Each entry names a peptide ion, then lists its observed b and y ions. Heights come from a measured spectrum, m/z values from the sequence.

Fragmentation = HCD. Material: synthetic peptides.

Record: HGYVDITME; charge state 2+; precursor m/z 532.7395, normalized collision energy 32
917.42(7)(b(8)+)  786.38(47)(b(7)+)  685.33(60)(b(6)+)
572.25(100)(b(5)+)  457.22(27)(b(4)+)  393.69(12)(b(7)++)
380.15(4)(y(3)+)  358.15(22)(b(3)+)  286.63(3)(b(5)++)
279.10(76)(y(2)+)  195.09(15)(b(2)+)  148.06(89)(y(1)+)

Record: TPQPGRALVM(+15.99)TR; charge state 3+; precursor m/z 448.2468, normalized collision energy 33
706.39(1)(y(6)+)  635.35(1)(y(5)+)  621.34(16)(y(11)++)
572.82(30)(y(10)++)  522.27(4)(y(4)+)  508.79(100)(y(9)++)
460.77(1)(b(9)++)  460.26(4)(y(8)++)  431.75(1)(y(7)++)
424.22(1)(b(4)+)  423.20(3)(y(3)+)  327.17(2)(b(3)+)
276.17(1)(y(2)+)  212.10(1)(y(3)++)  199.11(5)(b(2)+)
175.12(7)(y(1)+)

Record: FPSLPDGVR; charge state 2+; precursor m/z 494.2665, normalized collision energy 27
840.46(13)(y(8)+)  743.40(57)(y(7)+)  714.35(1)(b(7)+)
656.37(11)(y(6)+)  543.29(71)(y(5)+)  446.24(3)(y(4)+)
445.24(6)(b(4)+)  420.73(100)(y(8)++)  372.21(1)(y(7)++)
332.16(8)(b(3)+)  331.21(13)(y(3)+)  328.69(2)(y(6)++)
272.15(9)(y(5)++)  245.13(16)(b(2)+)  175.12(2)(y(1)+)

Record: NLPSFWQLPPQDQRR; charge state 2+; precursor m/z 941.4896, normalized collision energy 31
1707.86(5)(b(14)+)  1654.84(3)(y(13)+)  1423.70(7)(b(12)+)
1323.69(4)(y(10)+)  1137.61(3)(y(9)+)  1009.55(7)(y(8)+)
986.51(29)(b(8)+)  896.47(38)(y(7)+)  884.47(12)(y(14)++)
873.43(16)(b(7)+)  854.43(7)(b(14)++)  827.93(100)(y(13)++)
799.42(3)(y(6)+)  745.37(6)(b(6)+)  735.88(7)(y(11)++)
662.35(8)(y(10)++)  574.31(4)(y(4)+)  569.31(4)(y(9)++)
559.29(3)(b(5)+)  505.28(2)(y(8)++)  459.28(79)(y(3)+)
448.74(5)(y(7)++)  412.22(2)(b(4)+)  331.22(3)(y(2)+)
325.19(4)(b(3)+)  228.13(10)(b(2)+)  175.12(27)(y(1)+)

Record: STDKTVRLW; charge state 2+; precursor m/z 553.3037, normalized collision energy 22
917.52(20)(y(7)+)  901.51(7)(b(8)+)  802.49(16)(y(6)+)
788.43(8)(b(7)+)  674.40(87)(y(5)+)  632.33(8)(b(6)+)
573.35(35)(y(4)+)  533.26(13)(b(5)+)  509.79(29)(y(8)++)
474.28(21)(y(3)+)  459.26(100)(y(7)++)  451.26(67)(b(8)++)
432.21(18)(b(4)+)  401.75(38)(y(6)++)  394.72(12)(b(7)++)
318.18(16)(y(2)+)  304.11(13)(b(3)+)  205.10(19)(y(1)+)
189.09(21)(b(2)+)

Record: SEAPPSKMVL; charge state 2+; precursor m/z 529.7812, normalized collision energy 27
927.46(20)(b(9)+)  842.48(18)(y(8)+)  828.39(26)(b(8)+)
771.44(89)(y(7)+)  697.35(5)(b(7)+)  674.39(42)(y(6)+)
577.34(3)(y(5)+)  421.74(26)(y(8)++)  414.70(4)(b(8)++)
386.23(100)(y(7)++)  385.17(3)(b(4)+)  362.21(2)(y(3)+)
349.18(3)(b(7)++)  337.70(3)(y(6)++)  288.12(31)(b(3)+)
231.17(6)(y(2)+)  217.08(76)(b(2)+)  132.10(35)(y(1)+)

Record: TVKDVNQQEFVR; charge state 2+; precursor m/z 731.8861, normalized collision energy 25
1288.65(3)(b(11)+)  1262.65(15)(y(10)+)  1189.58(1)(b(10)+)
1134.55(37)(y(9)+)  1042.52(2)(b(9)+)  1019.53(15)(y(8)+)
920.46(26)(y(7)+)  913.47(1)(b(8)+)  806.42(8)(y(6)+)
785.42(2)(b(7)+)  681.36(7)(y(11)++)  678.36(6)(y(5)+)
657.36(3)(b(6)+)  631.83(100)(y(10)++)  550.30(4)(y(4)+)
543.31(9)(b(5)+)  444.25(11)(b(4)+)  421.26(5)(y(3)+)
329.22(2)(b(3)+)  274.19(2)(y(2)+)  201.12(6)(b(2)+)
175.12(7)(y(1)+)

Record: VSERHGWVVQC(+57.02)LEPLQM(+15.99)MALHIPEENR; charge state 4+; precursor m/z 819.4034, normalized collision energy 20
1178.61(6)(b(10)+)  1162.56(15)(y(19)++)  1113.03(29)(y(18)++)
1050.55(28)(b(9)+)  1049.00(32)(y(17)++)  996.15(4)(b(25)+++)
968.98(27)(y(16)++)  951.48(17)(b(8)+)  912.44(37)(y(15)++)
895.95(6)(b(15)++)  894.44(9)(y(7)+)  889.43(5)(y(22)+++)
877.77(7)(b(22)+++)  852.41(5)(b(7)+)  847.92(100)(y(14)++)
840.08(6)(b(21)+++)  839.41(6)(b(14)++)  808.40(14)(y(20)+++)
799.39(11)(y(13)++)  790.89(91)(b(13)++)  775.38(11)(y(19)+++)
757.38(15)(y(6)+)  742.36(14)(y(18)+++)  726.36(28)(b(12)++)
699.67(4)(y(17)+++)  689.34(13)(b(17)+++)  669.82(36)(b(11)++)
644.30(27)(y(5)+)  609.31(5)(b(5)+)  608.63(5)(y(15)+++)
589.81(40)(b(10)++)  565.62(12)(y(14)+++)  525.78(40)(b(9)++)
476.24(37)(b(8)++)  447.73(7)(y(7)++)  426.71(7)(b(7)++)
289.16(6)(y(2)+)  175.12(5)(y(1)+)

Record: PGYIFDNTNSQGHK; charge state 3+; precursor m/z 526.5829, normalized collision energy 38
1000.44(13)(y(9)+)  885.42(9)(y(8)+)  771.37(15)(y(7)+)
716.32(7)(b(13)++)  693.32(16)(b(6)+)  670.33(26)(y(6)+)
578.30(18)(b(5)+)  556.28(41)(y(5)+)  469.25(8)(y(4)+)
431.23(49)(b(4)+)  341.19(28)(y(3)+)  318.14(100)(b(3)+)
284.17(19)(y(2)+)  155.08(65)(b(2)+)  147.11(39)(y(1)+)

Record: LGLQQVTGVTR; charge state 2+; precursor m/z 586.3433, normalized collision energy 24
1058.60(12)(y(10)+)  1001.57(2)(y(9)+)  997.57(1)(b(10)+)
896.52(8)(b(9)+)  888.49(38)(y(8)+)  797.45(2)(b(8)+)
760.43(100)(y(7)+)  740.43(6)(b(7)+)  639.38(19)(b(6)+)
632.37(67)(y(6)+)  540.31(19)(b(5)+)  533.30(97)(y(5)+)
529.80(9)(y(10)++)  501.29(30)(y(9)++)  444.75(35)(y(8)++)
432.26(35)(y(4)+)  412.26(30)(b(4)+)  375.24(5)(y(3)+)
284.20(17)(b(3)+)  276.17(22)(y(2)+)  175.12(11)(y(1)+)
171.11(11)(b(2)+)